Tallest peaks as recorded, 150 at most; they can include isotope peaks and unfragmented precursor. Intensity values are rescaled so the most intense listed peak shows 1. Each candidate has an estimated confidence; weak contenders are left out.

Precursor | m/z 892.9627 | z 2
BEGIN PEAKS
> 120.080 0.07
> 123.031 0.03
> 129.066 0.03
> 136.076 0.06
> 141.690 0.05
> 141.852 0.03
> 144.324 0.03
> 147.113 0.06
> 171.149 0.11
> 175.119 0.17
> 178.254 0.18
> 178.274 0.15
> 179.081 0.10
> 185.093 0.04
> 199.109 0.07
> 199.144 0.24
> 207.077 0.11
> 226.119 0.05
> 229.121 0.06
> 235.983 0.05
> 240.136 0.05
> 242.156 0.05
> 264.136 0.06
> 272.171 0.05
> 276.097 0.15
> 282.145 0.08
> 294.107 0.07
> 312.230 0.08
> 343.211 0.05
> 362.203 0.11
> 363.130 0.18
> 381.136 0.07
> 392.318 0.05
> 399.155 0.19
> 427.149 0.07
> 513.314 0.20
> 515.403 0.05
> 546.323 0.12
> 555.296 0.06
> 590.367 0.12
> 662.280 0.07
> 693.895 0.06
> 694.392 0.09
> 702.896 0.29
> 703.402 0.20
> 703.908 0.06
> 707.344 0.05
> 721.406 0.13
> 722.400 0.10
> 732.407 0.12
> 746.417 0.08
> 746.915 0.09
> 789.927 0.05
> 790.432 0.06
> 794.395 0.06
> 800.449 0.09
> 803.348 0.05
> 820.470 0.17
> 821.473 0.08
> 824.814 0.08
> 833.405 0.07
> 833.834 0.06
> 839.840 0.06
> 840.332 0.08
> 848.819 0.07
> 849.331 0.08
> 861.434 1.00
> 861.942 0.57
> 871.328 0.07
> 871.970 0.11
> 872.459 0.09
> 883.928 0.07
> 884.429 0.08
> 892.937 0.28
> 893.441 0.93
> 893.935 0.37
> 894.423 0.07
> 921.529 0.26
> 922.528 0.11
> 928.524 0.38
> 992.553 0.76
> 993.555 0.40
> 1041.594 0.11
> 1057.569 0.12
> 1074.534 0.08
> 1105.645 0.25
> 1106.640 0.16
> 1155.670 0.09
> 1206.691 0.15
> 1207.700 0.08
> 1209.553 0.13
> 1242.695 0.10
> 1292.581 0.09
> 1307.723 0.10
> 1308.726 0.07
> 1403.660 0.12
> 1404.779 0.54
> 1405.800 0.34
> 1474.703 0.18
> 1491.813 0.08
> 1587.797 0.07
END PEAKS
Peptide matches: {"(carb)-YSSPTTIATVMSLSKR": 0.85}
PTMs: carbamylation on the N-terminus | Theoretical neutral mass: 1783.9138 Da | Mass error: -1.7 ppm | Bond coverage: 12 of 15 | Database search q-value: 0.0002 | Protein's organism: Mus musculus | Stretches of unproven order: S12-K15
Matched peaks:
y9 992.55
y13 1404.78
y9 iso1 993.56
y13++ 702.90
y8 921.53
y10 1105.65
y13++ iso1 703.40
b3-H2O 363.13
y7 820.47
y1 175.12
y10 iso1 1106.64
y11 1206.69
b2-H2O 276.10
y6 721.41
y5 590.37
b1 207.08
y8 iso1 922.53
a1 179.08
y12 1307.72
y13-NH3++ 694.39
y14++ iso1 746.92
y11 iso1 1207.70
y7 iso1 821.47
y14 1491.81
y14++ 746.42
b6-H2O 662.28
b2 294.11
b3 381.14
y12 iso1 1308.73
y13++ iso2 703.91
y13-H2O++ 693.90
y15++ iso1 790.43
Imm-Y 136.08
y15++ 789.93

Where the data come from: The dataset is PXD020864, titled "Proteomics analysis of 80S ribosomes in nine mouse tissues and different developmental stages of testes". Source organism: Mus musculus. 80S monosomes isolated; proteins extracted in urea buffer, trypsin digested, desalted on tC18 Sep-Pak; nanoLC (Easy-nLC 1200, PepMap C18 trap and 25 cm analytical column) coupled to Orbitrap Fusion Lumos. Experimental condition: material: kidney; time: adult; extract: 80S ribosome (monosome) proteins. Digestion was done with trypsin. Spectra were acquired by HCD fragmentation; the instrument was Orbitrap Fusion Lumos.